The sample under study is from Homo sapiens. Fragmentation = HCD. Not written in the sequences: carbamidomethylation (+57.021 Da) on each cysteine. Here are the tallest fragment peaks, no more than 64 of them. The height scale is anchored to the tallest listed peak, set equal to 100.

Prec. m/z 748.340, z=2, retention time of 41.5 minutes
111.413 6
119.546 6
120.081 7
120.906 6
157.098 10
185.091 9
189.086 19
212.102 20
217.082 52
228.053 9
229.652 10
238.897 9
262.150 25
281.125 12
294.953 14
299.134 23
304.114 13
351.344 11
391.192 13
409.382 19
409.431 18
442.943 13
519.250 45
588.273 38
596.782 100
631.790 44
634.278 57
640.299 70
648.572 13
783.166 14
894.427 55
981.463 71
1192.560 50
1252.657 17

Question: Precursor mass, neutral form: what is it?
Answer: 1494.665 Da = 2 × (m/z − 1.00728).

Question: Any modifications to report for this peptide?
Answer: None to report.

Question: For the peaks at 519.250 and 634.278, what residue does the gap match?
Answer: Observed 115.028, residue mass 115.027, matched to aspartate (D).

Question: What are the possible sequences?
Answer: SESPNSFLDQESR - very strong

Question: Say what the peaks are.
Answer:
596.782	y10^2
981.463	y8
640.299	y11^2
634.278	y5
894.427	y7
217.082	b2
1192.560	y10
519.250	y4
631.790	y11-NH3^2
588.273	y10-NH3^2
262.150	y2
299.134	int SPN
212.102	int PN
189.086	a2
304.114	b3
391.192	y3
281.125	int SPN-H2O
157.098	int SP-CO
185.091	int SP
120.081	immonium F